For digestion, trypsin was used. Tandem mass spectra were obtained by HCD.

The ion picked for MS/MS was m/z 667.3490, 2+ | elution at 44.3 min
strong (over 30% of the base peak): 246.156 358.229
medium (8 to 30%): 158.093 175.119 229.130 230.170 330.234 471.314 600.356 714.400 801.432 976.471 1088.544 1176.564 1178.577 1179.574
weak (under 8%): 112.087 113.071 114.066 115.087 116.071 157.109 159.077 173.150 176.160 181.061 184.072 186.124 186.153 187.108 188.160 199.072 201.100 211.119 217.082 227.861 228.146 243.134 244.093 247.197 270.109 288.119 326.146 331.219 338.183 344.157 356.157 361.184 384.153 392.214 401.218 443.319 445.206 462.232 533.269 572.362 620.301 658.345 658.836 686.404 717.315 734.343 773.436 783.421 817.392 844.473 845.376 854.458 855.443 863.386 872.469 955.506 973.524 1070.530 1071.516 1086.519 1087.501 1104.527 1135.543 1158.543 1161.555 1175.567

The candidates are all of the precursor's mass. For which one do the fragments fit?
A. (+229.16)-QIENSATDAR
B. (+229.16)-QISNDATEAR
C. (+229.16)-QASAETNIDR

Candidate A, (+229.16)-QIENSATDAR.

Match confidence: confident, 99%
What each peak is:
112.09: imm. R-17
157.11: y1-18
158.09: y1-17
159.08: int SA
175.12: y1
199.07: int TD-18
217.08: int TD
228.15: y2-18
229.13: y2-17
230.17: whole tag
243.13: int IE
244.09: int EN
246.16: y2
270.11: int ATD-18
288.12: int ATD
330.23: a1
344.16: y3-17
358.23: b1
361.18: y3
443.32: a2
445.21: y4-17
462.23: y4
471.31: b2
533.27: y5
572.36: a3
600.36: b3
620.30: y6
658.35: precursor-18^2+
658.84: precursor-17^2+
686.40: a4
714.40: b4
717.32: y7-17
734.34: y7
773.44: a5
783.42: b5-18
801.43: b5
844.47: a6
845.38: y8-18
854.46: b6-18
855.44: b6-17
863.39: y8
872.47: b6
955.51: b7-18
973.52: b7
976.47: y9
1070.53: b8-18
1071.52: b8-17
1088.54: b8